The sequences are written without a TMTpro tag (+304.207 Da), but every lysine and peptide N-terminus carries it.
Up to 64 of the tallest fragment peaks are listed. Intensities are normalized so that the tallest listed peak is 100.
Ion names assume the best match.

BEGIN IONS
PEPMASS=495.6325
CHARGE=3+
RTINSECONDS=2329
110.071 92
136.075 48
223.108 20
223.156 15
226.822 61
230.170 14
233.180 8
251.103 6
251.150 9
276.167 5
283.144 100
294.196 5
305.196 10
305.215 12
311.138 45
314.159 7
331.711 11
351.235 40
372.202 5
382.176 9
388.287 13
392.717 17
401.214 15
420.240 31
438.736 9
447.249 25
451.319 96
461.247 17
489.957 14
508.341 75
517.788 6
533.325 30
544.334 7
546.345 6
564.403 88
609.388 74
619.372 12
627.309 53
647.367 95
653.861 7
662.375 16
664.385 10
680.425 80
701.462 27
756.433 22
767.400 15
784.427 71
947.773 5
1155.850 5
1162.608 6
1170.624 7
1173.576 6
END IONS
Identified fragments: 451.319 = y1 +K; 564.403 = y2 +L; 701.462 = y3 +H; 351.235 = y3++; 420.240 = b1 +D; 533.325 = b2 +L; 647.367 = b3 +N; 784.427 = b4 +H; 392.717 = b4++; 461.247 = b5++ +H; 517.788 = b6++ +L; 767.400 = b4-NH3; 619.372 = a3; 756.433 = a4; 489.957 = parent-NH3+++; 223.156 = HL-CO internal; 251.150 = HL internal; 110.071 = immonium H; 305.215 = tag ion
Peptide: DLNHHLK (high, 99%)
Mods: only the fixed ones; Chemical formula: C54[13C]14H111N15[15N]4O17; Mass error: +0.0 ppm; Bonds covered: 6 of 6; Protein match: Exodeoxyribonuclease III (Bd3524, Q6MHL6); Observed mass: 1483.876 Da; Order not fixed by the main ion series: none

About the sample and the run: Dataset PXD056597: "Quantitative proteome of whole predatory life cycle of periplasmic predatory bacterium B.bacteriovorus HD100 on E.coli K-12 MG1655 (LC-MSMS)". The material is from Bdellovibrio bacteriovorus HD100. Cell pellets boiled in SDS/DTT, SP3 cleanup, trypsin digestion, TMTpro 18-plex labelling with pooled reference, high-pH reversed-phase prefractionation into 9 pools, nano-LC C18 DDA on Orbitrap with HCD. Experimental condition: strain: HD100 and K-12 MG1655; material: cell pellet; genotype: wild type; medium: Ca/HEPES buffer. Protease: trypsin. Which instrument? Orbitrap Fusion Lumos.